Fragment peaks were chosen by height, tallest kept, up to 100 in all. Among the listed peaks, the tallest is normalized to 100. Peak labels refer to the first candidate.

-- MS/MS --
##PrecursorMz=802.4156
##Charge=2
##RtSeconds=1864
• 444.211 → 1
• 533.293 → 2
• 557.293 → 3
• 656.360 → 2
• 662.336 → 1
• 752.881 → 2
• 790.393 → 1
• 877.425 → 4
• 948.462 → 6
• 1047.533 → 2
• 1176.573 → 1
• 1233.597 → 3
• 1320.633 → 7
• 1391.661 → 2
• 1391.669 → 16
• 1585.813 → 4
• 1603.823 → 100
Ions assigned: y4 533.29 | y5 +E 662.34 | y6 +Q 790.39 | y7 +S 877.43 | y8 +A 948.46 | y9 +V 1047.53 | y10 +E 1176.57 | y11 +G 1233.60 | y12 +S 1320.63 | y13 +A 1391.66 | y14^2+ +I 752.88 | b6 557.29 | b7 +V 656.36 | prec 1603.82
Peptide call: VIASGEVASQEEKEK
How sure: very strong, 99%
Other candidates: nothing close
Chemical formula: C67H114N18O27
Explained intensity: 86%
Bonds covered: 11 of 14
Measured neutral mass: 1602.817 Da
Residues whose order the peaks leave open: E12-K15

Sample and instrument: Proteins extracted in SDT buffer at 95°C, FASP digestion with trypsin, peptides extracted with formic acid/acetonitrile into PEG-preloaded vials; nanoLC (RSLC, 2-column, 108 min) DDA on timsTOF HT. Enzyme used for proteolysis: trypsin. Mass spectrometer: timsTOF HT.